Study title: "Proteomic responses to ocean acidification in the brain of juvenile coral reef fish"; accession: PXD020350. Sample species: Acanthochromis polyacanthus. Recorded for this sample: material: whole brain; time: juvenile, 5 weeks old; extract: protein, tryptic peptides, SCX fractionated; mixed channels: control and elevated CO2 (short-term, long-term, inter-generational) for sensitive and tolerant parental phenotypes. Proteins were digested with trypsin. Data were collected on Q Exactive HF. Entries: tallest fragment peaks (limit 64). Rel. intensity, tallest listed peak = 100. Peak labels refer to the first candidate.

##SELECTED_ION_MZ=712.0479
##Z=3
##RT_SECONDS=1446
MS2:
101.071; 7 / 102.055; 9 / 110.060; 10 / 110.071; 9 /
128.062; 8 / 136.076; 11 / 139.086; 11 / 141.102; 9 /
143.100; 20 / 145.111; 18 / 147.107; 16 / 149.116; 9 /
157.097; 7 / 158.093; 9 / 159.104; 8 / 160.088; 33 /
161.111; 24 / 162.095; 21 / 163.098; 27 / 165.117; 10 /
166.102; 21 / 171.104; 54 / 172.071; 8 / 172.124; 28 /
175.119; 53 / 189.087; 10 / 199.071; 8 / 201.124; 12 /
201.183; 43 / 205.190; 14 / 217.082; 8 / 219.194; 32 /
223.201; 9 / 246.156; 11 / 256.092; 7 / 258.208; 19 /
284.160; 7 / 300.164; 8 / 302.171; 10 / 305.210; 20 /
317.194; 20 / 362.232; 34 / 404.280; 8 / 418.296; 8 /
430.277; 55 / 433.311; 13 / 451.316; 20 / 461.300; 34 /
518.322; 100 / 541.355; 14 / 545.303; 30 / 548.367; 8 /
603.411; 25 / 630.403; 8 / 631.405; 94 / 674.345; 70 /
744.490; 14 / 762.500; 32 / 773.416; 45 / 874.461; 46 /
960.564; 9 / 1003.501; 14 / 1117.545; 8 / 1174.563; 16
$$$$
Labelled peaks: 175.119 is y1 +R | 246.156 is y2 +A | 317.194 is y3 +A | 430.277 is y4 +I | 545.303 is y5 +D | 674.345 is y6 +E | 773.416 is y7 +V | 874.461 is y8 +T | 1003.501 is y9 +E | 1117.545 is y10 +N | 1174.563 is y11 +G | 362.232 is b1 +(+304.21)-G | 461.300 is b2 +V | 518.322 is b3 +G | 631.405 is b4 +I | 744.490 is b5 +I | 960.564 is b7 +SE | 158.093 is y1-NH3 | 300.164 is y3-NH3 | 433.311 is a2 | 603.411 is a4 | 157.097 is int VG | 172.071 is int GN | 189.087 is int SE-CO | 199.071 is int SE-H2O | 201.124 is int IS | 217.082 is int SE | 102.055 is imm(E) | 305.210 is intact tag
Proposed sequence: (+304.21)-GVGIISEGNETVEDIAAR
Conf.: 99%
Mass error: -0.1 ppm; Intensity explained: 57%